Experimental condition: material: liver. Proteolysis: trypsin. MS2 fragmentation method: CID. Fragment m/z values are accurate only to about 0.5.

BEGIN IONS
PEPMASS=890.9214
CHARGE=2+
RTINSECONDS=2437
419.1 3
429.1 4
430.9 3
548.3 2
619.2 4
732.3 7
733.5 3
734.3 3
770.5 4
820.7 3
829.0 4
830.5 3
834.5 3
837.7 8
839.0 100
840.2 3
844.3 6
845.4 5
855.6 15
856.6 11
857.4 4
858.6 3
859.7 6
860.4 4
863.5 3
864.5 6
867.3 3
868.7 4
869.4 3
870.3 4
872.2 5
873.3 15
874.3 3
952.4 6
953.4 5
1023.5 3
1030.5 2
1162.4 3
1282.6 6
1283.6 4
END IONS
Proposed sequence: AGLEQGSDAGYLAE(+57.02)SQK
Estimated probability: 50%
Not ruled out: AGLEQGSDAGYLAESQK(+57.02) (confidence 15%); other (confidence 35%)
Ions assigned for the first candidate:
y4: 548.3
y5: 619.2
y6: 732.3
y6 M+1: 733.5
y14^2: 770.5
y16^2: 855.6
y8: 952.4
y9: 1023.5
b12: 1162.4
y12: 1282.6
y12 M+1: 1283.6